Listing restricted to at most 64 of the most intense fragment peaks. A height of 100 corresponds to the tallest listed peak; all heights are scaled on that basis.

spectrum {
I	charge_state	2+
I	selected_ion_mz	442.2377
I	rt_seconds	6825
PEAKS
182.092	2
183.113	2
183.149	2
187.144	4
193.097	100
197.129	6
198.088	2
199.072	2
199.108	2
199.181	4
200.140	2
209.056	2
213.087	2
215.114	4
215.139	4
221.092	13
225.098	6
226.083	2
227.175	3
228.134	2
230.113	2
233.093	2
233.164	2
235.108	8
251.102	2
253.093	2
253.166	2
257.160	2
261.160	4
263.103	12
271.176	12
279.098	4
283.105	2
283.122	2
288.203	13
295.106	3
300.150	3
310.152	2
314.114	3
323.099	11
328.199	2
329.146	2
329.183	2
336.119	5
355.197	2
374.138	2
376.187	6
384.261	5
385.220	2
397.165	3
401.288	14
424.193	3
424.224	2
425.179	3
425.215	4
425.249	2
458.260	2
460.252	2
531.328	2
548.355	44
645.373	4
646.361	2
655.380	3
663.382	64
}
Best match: GYDFLIR, 0.99
Monoisotopic mass: 882.4600 Da | Cleavages seen: 4 of 6 | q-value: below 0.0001 | Species: Chlorobaculum tepidum | Stretches of unproven order: G1-Y2, I6-R7
Peak identities: 193.097 a2, 199.181 int LI-CO, 221.092 b2, 227.175 int LI, 233.164 int FL-CO, 235.108 int DF-CO, 251.102 int YD-CO, 261.160 int FL, 263.103 int DF, 271.176 y2-NH3, 279.098 int YD, 288.203 y2, 336.119 b3, 376.187 int DFL, 384.261 y3-NH3, 401.288 y3, 531.328 y4-NH3, 548.355 y4, 645.373 y5-H2O, 646.361 y5-NH3, 663.382 y5

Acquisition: Sampled organism(s): Chlorobaculum tepidum TLS. Sample conditions: material: whole cell lysate; time: 20 hours post incubation. Digest: trypsin. The data were collected using HCD fragmentation.